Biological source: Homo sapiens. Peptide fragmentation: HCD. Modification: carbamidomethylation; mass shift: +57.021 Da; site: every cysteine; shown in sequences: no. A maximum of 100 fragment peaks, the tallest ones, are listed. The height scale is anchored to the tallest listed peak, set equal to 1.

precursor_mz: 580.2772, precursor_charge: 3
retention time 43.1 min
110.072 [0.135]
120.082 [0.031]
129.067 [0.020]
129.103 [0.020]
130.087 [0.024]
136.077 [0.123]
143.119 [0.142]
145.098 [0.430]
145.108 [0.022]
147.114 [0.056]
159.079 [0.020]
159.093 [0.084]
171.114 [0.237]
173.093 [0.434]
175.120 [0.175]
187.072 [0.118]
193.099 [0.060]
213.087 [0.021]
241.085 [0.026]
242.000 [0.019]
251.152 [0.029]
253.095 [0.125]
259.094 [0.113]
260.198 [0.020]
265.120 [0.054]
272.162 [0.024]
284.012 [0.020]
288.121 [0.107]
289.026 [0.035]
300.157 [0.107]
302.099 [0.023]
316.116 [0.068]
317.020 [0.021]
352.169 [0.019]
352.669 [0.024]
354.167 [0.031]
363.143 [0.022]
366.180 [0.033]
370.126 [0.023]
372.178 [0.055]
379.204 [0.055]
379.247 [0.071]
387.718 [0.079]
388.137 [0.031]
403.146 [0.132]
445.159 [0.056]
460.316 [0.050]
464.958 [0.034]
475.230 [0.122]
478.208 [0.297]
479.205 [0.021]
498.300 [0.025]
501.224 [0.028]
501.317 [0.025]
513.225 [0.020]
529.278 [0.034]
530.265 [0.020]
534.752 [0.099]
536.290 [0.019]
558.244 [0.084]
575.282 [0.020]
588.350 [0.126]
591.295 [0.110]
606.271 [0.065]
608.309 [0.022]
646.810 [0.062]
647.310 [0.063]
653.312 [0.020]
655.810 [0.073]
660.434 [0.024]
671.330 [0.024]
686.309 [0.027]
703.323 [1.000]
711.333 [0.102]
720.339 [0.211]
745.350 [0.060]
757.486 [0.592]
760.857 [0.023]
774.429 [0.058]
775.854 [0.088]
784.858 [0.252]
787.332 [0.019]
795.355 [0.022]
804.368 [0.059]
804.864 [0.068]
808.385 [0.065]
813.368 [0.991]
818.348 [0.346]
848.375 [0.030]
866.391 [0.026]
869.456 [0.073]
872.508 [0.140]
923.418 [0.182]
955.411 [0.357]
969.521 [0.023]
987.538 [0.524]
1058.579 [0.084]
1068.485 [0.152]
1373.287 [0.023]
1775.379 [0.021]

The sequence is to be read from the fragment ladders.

The precursor ion at m/z 580.2772 carries charge 3+, so its neutral mass is 1737.810 Da.

Starting from water plus a proton (19.018), the y series reads from the C-terminus:
y1 175.120: +156.102 = R
y(n) 475.230: +300.110 = a mass that would fit H + Y, or N + W
y(n) 606.271: +131.041 = M
y(n) 703.323: +97.052 = P
y(n) 818.348: +115.025 = D
y(n) 955.411: +137.063 = H
y(n) 1068.485: +113.074 = L/I
Going from the last y ion to the whole peptide (MH+): 670.33 = a stretch of undetermined residues

b series, N-terminal residue first, counted from a proton (1.007):
b2 171.114: +170.107 = a mass that would fit A + V, or G + L/I
b3 300.157: +129.043 = E
b5 558.244: +258.087 = possibly E + E
b6 671.330: +113.086 = L/I

These steps get as far as {170.107}E{258.087}LLHDPM{300.110}R, leaving the gaps open. L stands for leucine or isoleucine, which have the same mass.

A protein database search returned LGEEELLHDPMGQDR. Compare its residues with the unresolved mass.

The gap of 170.107 is LG, calculated 170.106.
The gap of 258.087 is EE, calculated 258.085.
The gap of 300.110 is GQD, calculated 300.107.
Its calculated mass is 1737.799 Da, and the precursor gives 1737.810.

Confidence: 0.99
Ion assignments: 110.07 -> imm(H), 143.12 -> a2, 159.08 -> int GE-28, 171.11 -> b2, 175.12 -> y1, 187.07 -> int GE, 213.09 -> int DP, 241.09 -> int EE-18, 251.15 -> int LH, 253.10 -> int HD, 259.09 -> int EE, 272.16 -> a3, 300.16 -> b3, 316.12 -> int GEE, 352.17 -> y6^2+, 354.17 -> int EEL-18, 366.18 -> int LHD, 370.13 -> int EEE-18, 372.18 -> int EEL, 388.14 -> int EEE, 445.16 -> int GEEE, 475.23 -> y4, 478.21 -> y8^2+, 501.22 -> int EEEL, 534.75 -> y9^2+, 558.24 -> b5, 591.30 -> y10^2+, 606.27 -> y5, 646.81 -> y11-18^2+, 647.31 -> y11-18^2+ 13C, 653.31 -> b6-18, 655.81 -> y11^2+, 671.33 -> b6, 703.32 -> y6, 711.33 -> y12-18^2+, 720.34 -> y12^2+, 775.85 -> y13-18^2+, 784.86 -> y13^2+, 804.37 -> y14-18^2+, 804.86 -> y14-17^2+, 813.37 -> y14^2+, 818.35 -> y7, 955.41 -> y8, 1068.49 -> y9